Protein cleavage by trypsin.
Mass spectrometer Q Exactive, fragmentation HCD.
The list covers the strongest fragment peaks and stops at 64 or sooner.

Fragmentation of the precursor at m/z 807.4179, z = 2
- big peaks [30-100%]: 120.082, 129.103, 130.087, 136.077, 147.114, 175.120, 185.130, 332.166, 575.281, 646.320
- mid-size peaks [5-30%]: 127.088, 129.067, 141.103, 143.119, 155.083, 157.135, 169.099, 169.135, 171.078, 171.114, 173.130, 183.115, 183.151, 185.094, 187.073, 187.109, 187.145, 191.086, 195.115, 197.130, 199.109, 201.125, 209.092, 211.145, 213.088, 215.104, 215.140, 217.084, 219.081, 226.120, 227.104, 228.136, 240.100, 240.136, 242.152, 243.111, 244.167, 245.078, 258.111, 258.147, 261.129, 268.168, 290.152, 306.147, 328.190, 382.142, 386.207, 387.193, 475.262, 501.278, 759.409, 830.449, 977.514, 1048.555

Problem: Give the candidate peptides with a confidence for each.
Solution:
* ALM[Oxidation]AYAFALAGNQEK - 99%

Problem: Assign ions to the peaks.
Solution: 120.08 imm. F, 129.10 y1-H2O, 130.09 y1-NH3, 136.08 imm. Y, 147.11 y1, 157.14 a2, 185.13 b2, 242.15 internal LAG, 243.11 internal AGN, 258.15 y2-H2O, 268.17 b3-CH4SO, 290.15 internal AFA, 306.15 internal AYA, 332.17 b3, 386.21 y3-H2O, 387.19 y3-NH3, 575.28 y5, 646.32 y6, 759.41 y7, 830.45 y8, 977.51 y9, 1048.56 y10

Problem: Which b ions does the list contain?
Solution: b2 and b3.

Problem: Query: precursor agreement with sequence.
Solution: Expected m/z 807.4032; deviation +18.2 ppm.

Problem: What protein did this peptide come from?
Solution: Alpha-1-inhibitor 3 (A1i3, P14046, Rattus norvegicus), residues 1151 to 1165; number of other genes with the same peptide: 2.

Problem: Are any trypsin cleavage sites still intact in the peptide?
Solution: Count: 0.